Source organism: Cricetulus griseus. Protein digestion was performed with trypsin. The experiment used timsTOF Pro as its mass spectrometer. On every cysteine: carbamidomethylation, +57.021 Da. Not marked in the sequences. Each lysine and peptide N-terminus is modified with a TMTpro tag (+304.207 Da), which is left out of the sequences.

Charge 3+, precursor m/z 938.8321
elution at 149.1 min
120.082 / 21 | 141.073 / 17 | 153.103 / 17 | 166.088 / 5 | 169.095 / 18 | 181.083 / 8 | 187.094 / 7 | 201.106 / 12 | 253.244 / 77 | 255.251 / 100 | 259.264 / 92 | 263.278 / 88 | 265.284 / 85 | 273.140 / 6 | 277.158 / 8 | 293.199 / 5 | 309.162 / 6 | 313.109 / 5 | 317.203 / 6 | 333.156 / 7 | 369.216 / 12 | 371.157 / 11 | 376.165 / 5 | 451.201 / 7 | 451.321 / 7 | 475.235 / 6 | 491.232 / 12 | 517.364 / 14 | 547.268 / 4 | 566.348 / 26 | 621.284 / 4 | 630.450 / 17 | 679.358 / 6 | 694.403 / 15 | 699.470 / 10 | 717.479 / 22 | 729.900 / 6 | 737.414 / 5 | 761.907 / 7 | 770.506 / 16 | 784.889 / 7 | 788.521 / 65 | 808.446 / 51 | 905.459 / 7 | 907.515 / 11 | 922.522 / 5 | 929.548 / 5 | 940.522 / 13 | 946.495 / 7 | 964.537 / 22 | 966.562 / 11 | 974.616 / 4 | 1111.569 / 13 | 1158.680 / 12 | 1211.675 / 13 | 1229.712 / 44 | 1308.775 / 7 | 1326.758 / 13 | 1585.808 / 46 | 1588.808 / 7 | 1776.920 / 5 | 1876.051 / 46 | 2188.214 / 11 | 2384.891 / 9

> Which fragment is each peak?
y1 451.32 | y2 566.35 | y3 694.40 | y4 808.45 | y5 907.52 | y6 964.54 | y7 1111.57 | y9 2+ 679.36 | y11 1585.81 | b2 517.36 | b3 630.45 | b4 717.48 | b5 788.52 | b9 1158.68 | b10 1229.71 | b11 1326.76 | y11-NH3 2+ 784.89 | b4-H2O 699.47 | b5-H2O 770.51 | b10-H2O 1211.68 | PSAD internal 371.16 | FVM[Oxidation]G internal 451.20 | PMFV internal 475.24 | F immonium 120.08

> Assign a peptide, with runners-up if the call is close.
VIISAPSADAPMFVM[Oxidation]GVNQDK - 0.99

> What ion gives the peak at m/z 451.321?
The peak at m/z 451.321 is the ion y1, which here means the last residue (K), charge 1+.

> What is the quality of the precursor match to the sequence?
The theoretical value, m/z 938.8390, yields a relative error of -7.4 ppm.

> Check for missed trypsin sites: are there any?
None were missed.

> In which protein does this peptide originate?
Glyceraldehyde-3-phosphate dehydrogenase (GAPDH, P17244), residues 117 to 137; number of other genes with the same peptide: 7.